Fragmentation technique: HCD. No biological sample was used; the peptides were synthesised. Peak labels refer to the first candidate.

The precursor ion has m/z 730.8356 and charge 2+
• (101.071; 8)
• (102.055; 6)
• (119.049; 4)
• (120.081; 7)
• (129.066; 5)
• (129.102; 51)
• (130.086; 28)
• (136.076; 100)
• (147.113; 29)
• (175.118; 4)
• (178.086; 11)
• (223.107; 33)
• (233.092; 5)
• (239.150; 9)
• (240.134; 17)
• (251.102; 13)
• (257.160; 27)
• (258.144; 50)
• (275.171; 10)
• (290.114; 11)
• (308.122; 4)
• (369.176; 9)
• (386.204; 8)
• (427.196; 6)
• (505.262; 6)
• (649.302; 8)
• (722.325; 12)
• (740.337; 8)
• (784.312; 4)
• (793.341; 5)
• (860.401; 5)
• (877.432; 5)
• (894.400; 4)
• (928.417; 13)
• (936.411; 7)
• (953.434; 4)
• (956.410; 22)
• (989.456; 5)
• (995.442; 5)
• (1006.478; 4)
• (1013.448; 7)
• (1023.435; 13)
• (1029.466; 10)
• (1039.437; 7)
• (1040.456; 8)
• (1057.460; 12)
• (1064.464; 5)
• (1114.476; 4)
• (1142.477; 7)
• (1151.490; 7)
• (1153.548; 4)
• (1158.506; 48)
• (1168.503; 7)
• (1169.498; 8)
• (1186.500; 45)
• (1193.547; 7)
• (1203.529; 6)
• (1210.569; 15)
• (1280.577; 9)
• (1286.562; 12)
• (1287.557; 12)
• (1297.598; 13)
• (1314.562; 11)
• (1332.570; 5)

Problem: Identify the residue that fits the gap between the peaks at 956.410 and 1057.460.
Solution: They sit 101.050 apart, and that matches threonine (T) (residue mass 101.048).

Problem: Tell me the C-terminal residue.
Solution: K, that is, lysine.

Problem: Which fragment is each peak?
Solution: y1 +K at 147.113 | y2 +Q at 275.171 | y4 +TE at 505.262 | y7 +RSE at 877.432 | y8 +E at 1006.478 | y9 +F at 1153.548 | y10 +G at 1210.569 | y11 +S at 1297.598 | y11++ at 649.302 | b2 +YS at 251.102 | b3 +G at 308.122 | b6 +FER at 740.337 | b8 +SE at 956.410 | b9 +T at 1057.460 | b10 +E at 1186.500 | b11 +Q at 1314.562 | y1-H2O at 129.102 | y1-NH3 at 130.086 | y2-H2O at 257.160 | y2-NH3 at 258.144 | y3-H2O at 386.204 | y8-NH3 at 989.456 | y10-NH3 at 1193.547 | y11-NH3 at 1280.577 | b2-H2O at 233.092 | b3-H2O at 290.114 | b9-H2O at 1039.437 | a2 at 223.107 | a8 at 928.417 | a9 at 1029.466 | a10 at 1158.506 | a11 at 1286.562 | prec-NH3++ at 722.325 | imm Q at 101.071 | imm E at 102.055 | imm F at 120.081 | imm Y at 136.076 | a11 iso1 at 1287.557

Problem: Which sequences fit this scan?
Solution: YSGFERSETEQK, 0.99